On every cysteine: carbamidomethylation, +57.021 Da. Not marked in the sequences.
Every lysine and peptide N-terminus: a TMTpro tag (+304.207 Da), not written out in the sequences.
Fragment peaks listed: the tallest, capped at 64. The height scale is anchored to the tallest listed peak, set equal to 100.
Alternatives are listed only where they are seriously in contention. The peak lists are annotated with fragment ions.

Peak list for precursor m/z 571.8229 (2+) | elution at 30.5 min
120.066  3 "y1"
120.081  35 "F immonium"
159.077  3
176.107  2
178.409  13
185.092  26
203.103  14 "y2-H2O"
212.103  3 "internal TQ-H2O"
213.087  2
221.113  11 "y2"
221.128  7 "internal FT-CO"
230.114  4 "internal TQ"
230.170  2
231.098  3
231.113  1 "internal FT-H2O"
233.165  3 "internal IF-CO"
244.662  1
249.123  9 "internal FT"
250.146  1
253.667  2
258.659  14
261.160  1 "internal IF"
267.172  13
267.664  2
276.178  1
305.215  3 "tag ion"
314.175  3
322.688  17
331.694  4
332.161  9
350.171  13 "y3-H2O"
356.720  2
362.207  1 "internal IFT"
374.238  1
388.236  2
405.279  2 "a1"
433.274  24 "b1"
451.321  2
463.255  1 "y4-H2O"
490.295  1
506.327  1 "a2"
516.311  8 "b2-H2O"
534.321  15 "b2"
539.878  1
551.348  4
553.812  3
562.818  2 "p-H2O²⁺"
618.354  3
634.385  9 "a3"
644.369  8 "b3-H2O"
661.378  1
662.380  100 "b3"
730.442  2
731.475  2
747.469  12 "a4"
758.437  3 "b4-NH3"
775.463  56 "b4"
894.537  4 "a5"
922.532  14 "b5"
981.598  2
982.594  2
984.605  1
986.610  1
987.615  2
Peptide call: QTQIFTT, probability 0.99
Formula: C45[13C]7H84N10[15N]2O16 | Intensity explained: 71% | Bonds covered: 6 of 6 | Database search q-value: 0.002 | Observed mass: 1141.631 Da | Termini: one end was not made by the enzyme

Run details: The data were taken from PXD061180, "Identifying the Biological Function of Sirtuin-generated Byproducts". The biological material was derived from Homo sapiens. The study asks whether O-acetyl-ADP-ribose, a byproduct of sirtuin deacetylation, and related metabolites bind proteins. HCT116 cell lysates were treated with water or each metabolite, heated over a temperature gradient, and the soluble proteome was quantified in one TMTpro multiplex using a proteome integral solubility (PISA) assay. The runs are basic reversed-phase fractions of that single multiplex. HCT116 NP-40 lysates treated 30 min with 1 mM metabolite or water, heated 48-58 °C, soluble fraction pooled, SP3 trypsin/LysC digestion, TMTpro labelling, basic RP fractionation (12 fractions), nanoLC-MS/MS on Orbitrap Fusion Lumos, HCD MS2. Sample details: strain: HCT116; material: cell lysate; extract: soluble fraction after 48-58 °C heat gradient; multiplexed treatments: water control, O-acetyl-ADP-ribose, ADP-ribose, nicotinamide, NAD, AMP (1 mM each). The proteins were cleaved with trypsin. Which instrument and fragmentation? Orbitrap Fusion Lumos and HCD.